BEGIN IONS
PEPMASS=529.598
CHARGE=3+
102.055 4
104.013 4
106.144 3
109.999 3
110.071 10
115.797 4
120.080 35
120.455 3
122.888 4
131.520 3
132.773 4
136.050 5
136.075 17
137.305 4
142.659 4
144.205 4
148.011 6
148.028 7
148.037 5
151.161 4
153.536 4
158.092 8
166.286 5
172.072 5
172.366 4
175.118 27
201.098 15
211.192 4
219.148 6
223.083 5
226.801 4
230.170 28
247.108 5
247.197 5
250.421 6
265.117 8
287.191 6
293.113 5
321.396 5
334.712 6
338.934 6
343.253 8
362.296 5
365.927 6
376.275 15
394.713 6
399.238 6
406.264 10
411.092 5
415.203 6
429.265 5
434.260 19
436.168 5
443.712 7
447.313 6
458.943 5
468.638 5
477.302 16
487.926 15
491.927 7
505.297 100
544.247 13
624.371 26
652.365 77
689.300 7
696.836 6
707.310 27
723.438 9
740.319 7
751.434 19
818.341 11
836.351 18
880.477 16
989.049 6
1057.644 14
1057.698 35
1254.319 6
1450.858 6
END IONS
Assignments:
mz,ion
102.055,Imm-E
110.071,Imm-H
120.080,Imm-F
136.075,Imm-Y
158.092,y1-NH3
175.118,y1
230.170,cleaved tag
265.117,internal EY-CO
287.191,b1
293.113,internal EY
406.264,a2
415.203,y3
434.260,b2
477.302,a3
505.297,b3
544.247,y4
624.371,a4
652.365,b4
689.300,y5-H2O
707.310,y5
723.438,a5
751.434,b5
818.341,y6-H2O
836.351,y6
880.477,b6
Top hit: (+229.16)-GFAFVEYESH(+15.99)R
Probability correct: 75%

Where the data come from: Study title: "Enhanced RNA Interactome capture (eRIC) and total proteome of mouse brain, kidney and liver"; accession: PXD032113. organism=Mus musculus. Sample details: strain: C57BL/6J; genotype: wild type. Proteins were proteolysed with trypsin. The mass spectrometer was Orbitrap Fusion Lumos.